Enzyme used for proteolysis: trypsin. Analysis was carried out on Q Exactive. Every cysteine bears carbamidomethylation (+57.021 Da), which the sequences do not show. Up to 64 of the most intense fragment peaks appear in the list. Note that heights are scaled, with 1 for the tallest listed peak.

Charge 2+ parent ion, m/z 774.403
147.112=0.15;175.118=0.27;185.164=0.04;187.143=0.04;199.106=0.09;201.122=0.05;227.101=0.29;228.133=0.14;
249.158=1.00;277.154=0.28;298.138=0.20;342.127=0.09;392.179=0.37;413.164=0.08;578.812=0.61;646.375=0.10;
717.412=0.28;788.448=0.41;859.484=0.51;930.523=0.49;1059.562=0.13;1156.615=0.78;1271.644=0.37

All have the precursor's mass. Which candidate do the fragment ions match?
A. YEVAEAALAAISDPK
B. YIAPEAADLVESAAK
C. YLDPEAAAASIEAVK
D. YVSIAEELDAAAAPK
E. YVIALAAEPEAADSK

The answer is C, YLDPEAAAASIEAVK. Count of matched b and y ions: 4 for A, 4 for B, 12 for C, 1 for D and 1 for E.

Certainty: very high
Assigned peaks:
mz,ion
147.112,y1
199.106,internal PE-CO
201.122,internal SI
227.101,internal PE
249.158,a2
277.154,b2
298.138,internal PEA
342.127,internal DPE
392.179,b3
413.164,internal DPEA
578.812,y12++
646.375,y6
717.412,y7
788.448,y8
859.484,y9
930.523,y10
1059.562,y11
1156.615,y12
1271.644,y13